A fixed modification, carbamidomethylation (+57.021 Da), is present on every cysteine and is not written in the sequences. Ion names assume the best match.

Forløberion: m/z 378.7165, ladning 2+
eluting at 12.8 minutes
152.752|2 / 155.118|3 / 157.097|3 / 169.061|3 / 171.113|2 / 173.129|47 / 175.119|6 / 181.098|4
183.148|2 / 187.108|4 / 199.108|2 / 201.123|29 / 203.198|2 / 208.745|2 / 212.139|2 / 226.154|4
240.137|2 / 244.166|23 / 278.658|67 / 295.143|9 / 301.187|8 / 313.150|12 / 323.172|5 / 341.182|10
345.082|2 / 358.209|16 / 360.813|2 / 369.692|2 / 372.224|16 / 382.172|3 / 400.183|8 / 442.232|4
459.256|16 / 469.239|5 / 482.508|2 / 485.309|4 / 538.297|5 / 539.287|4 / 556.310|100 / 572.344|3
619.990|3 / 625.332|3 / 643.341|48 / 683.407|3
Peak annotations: 244.17 = y2+ +PK; 358.21 = y3+ +N; 459.26 = y4+ +T; 556.31 = y5+ +P; 278.66 = y5++; 643.34 = y6+ +S; 201.12 = b2+ +IS; 226.15 = y2-H2O+; 341.18 = y3-NH3+; 442.23 = y4-NH3+; 538.30 = y5-H2O+; 539.29 = y5-NH3+; 625.33 = y6-H2O+; 173.13 = a2+; 171.11 = int PT-CO; 181.10 = int PT-H2O; 199.11 = int PT; 313.15 = int PTN; 400.18 = int SPTN
Top hit: ISPTNPK (99%)
Modified residues: none; Elemental formula: C33H57N9O11; Backbone bonds with an ion: 5 of 6; Protein: Ferredoxin oxidoreductase beta subunit (forB2, O67230); Protein's organism: Aquifex aeolicus; Residues the ladder does not order: P6-K7

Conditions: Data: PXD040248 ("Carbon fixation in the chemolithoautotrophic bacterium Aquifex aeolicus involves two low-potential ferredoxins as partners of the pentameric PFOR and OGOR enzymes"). The biological material was derived from Aquifex aeolicus. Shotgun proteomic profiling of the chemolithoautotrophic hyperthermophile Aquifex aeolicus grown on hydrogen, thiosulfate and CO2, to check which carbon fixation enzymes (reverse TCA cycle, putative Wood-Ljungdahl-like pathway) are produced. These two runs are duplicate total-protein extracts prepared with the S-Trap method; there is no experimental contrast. Experimental condition: strain: VF5; material: cells; medium: SME mineral medium with H2/CO2 and thiosulfate; time: late exponential phase; extract: soluble fraction. Proteins were cut into peptides with trypsin. The measurements used Q Exactive as the mass spectrometer and HCD for fragmentation.